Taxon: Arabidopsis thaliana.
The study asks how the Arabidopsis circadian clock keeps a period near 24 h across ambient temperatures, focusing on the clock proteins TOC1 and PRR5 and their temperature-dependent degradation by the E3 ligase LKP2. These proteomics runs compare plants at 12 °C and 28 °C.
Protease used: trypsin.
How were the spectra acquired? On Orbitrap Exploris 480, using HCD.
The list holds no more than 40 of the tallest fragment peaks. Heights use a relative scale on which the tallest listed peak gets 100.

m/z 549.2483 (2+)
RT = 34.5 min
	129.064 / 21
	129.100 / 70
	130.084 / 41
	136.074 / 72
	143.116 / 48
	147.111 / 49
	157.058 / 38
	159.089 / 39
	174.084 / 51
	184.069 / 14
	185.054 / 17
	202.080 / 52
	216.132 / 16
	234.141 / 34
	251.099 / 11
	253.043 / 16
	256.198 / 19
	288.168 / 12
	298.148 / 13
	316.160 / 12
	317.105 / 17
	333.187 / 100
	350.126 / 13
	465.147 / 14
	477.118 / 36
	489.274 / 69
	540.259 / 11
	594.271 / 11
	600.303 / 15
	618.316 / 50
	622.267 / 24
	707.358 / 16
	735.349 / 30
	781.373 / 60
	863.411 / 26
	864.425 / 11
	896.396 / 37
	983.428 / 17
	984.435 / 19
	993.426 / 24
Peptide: NSDYEGVWK [0.99]
PTMs: none
Molecular formula: C49H68N12O17
Matched intensity: 64%
Precursor neutral mass: 1096.482 Da
Fragment ions:
	129.064 / 21 [unassigned]
	129.100 / 70 [y1-H2O]
	130.084 / 41 [y1-NH3]
	136.074 / 72 [immonium Y]
	143.116 / 48 [unassigned]
	147.111 / 49 [y1]
	157.058 / 38 [unassigned]
	159.089 / 39 [immonium W]
	174.084 / 51 [a2]
	184.069 / 14 [b2-H2O]
	185.054 / 17 [b2-NH3]
	202.080 / 52 [b2]
	216.132 / 16 [unassigned]
	234.141 / 34 [unassigned]
	251.099 / 11 [unassigned]
	253.043 / 16 [unassigned]
	256.198 / 19 [unassigned]
	288.168 / 12 [unassigned]
	298.148 / 13 [unassigned]
	316.160 / 12 [y2-NH3]
	317.105 / 17 [b3]
	333.187 / 100 [y2]
	350.126 / 13 [unassigned]
	465.147 / 14 [unassigned]
	477.118 / 36 [unassigned]
	489.274 / 69 [y4]
	540.259 / 11 [unassigned]
	594.271 / 11 [unassigned]
	600.303 / 15 [y5-H2O]
	618.316 / 50 [y5]
	622.267 / 24 [unassigned]
	707.358 / 16 [unassigned]
	735.349 / 30 [unassigned]
	781.373 / 60 [y6]
	863.411 / 26 [unassigned]
	864.425 / 11 [unassigned]
	896.396 / 37 [y7]
	983.428 / 17 [y8]
	984.435 / 19 [y8 iso1]
	993.426 / 24 [unassigned]